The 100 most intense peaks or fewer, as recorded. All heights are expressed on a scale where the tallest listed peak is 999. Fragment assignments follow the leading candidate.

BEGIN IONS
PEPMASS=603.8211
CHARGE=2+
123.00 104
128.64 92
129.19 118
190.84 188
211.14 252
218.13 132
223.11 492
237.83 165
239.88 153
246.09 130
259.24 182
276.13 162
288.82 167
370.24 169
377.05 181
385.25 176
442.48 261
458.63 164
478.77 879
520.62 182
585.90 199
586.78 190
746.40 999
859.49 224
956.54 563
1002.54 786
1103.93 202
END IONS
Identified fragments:
internal PL 211.14
a2 223.11
y10++ 478.77
y8 746.40
y9 859.49
y10 956.54
Possible peptides:
#1 SYPLVSGVDAAK [0.90]
Mods: none | Theoretical neutral mass: 1205.6292 Da | Error: -1.3 ppm | Bond coverage: 3 of 11 | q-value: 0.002 | Precursor neutral mass: 1205.628 Da

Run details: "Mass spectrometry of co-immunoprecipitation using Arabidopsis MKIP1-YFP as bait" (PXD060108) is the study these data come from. Sample species: Arabidopsis thaliana. Digestion was done with trypsin. These spectra were measured on Q Exactive. Fragments with a clear isotope pattern were recalculated as singly charged ions.